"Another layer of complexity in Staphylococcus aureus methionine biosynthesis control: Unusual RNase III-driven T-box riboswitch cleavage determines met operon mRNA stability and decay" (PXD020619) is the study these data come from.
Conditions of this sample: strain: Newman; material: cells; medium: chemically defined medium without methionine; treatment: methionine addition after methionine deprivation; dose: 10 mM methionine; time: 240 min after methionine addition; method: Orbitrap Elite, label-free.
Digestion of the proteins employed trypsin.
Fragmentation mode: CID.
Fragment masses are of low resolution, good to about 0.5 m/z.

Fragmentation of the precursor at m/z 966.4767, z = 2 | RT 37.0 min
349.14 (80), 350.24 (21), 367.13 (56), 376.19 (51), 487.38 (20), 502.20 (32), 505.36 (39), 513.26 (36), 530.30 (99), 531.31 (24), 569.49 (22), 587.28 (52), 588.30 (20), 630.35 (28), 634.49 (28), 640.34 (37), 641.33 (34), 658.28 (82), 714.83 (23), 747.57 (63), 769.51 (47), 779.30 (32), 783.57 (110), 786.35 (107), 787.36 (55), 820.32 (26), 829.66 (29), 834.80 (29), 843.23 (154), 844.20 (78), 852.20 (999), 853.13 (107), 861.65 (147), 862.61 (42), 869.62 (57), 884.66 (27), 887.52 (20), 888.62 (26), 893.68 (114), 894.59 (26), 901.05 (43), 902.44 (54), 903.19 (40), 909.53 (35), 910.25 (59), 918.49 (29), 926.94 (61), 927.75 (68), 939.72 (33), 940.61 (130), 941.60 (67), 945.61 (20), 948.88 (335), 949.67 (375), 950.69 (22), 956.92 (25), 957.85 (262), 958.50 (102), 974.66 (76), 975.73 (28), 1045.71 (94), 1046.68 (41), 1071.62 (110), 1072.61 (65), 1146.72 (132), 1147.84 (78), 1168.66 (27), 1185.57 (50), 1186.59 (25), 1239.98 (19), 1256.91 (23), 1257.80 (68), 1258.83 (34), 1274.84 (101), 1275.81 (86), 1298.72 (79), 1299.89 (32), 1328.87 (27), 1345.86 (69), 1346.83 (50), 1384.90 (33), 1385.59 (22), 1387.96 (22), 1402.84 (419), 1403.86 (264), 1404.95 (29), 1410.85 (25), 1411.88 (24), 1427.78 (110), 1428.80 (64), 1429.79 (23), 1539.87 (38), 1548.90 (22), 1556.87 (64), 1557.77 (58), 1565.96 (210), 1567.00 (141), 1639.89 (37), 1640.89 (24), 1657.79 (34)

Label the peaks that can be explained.
505.36 [y4], 634.49 [y5 +E], 747.57 [y6 +L], 861.65 [y7 +N], 974.66 [y8 +L], 1045.71 [y9 +A], 1146.72 [y10 +T], 1274.84 [y11 +Q], 1345.86 [y12 +A], 1402.84 [y13 +G], 1565.96 [y14 +Y], 783.57 [y14 2+], 852.20 [y15 2+ +H], 909.53 [y16 2+ +D], 530.30 [b4], 587.28 [b5 +G], 658.28 [b6 +A], 786.35 [b7 +Q], 887.52 [b8 +T], 958.50 [b9 +A], 1071.62 [b10 +L], 1185.57 [b11 +N], 1298.72 [b12 +L], 1427.78 [b13 +E], 1556.87 [b14 +E], 1657.79 [b15 +T], 893.68 [b16 2+ +K], 487.38 [y4-H2O], 1257.80 [y11-NH3], 1328.87 [y12-NH3], 1384.90 [y13-H2O], 1548.90 [y14-NH3], 843.23 [y15-H2O 2+], 349.14 [b3-H2O], 513.26 [b4-NH3], 640.34 [b6-H2O], 769.51 [b7-NH3], 940.61 [b9-H2O], 1168.66 [b11-NH3], 1539.87 [b14-NH3], 1639.89 [b15-H2O], 630.35 [a6], 957.85 [precursor-H2O 2+], 531.31 [b4 M+1], 588.30 [b5 M+1], 787.36 [b7 M+1], 862.61 [y7 M+1], 975.73 [y8 M+1], 1046.68 [y9 M+1], 1072.61 [b10 M+1], 1147.84 [y10 M+1], 1186.59 [b11 M+1], 1258.83 [y11-NH3 M+1], 1275.81 [y11 M+1], 1299.89 [b12 M+1], 1346.83 [y12 M+1], 1403.86 [y13 M+1], 1428.80 [b13 M+1], 1557.77 [b14 M+1], 1567.00 [y14 M+1]

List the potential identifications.
NDHYGAQTALNLEETKK - 99%

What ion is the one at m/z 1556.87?
At m/z 1556.87: b14, corresponding to the first 14 residues (NDHYGAQTALNLEE), charge 1+.

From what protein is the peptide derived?
2-isopropylmalate synthase (leuA, A6QIQ3), residues 252 to 268.

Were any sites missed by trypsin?
It contains 1, located after K16.

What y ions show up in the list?
y4, y5, y6, y7, y8, y9, y10, y11, y12, y13, y14, y15 and y16.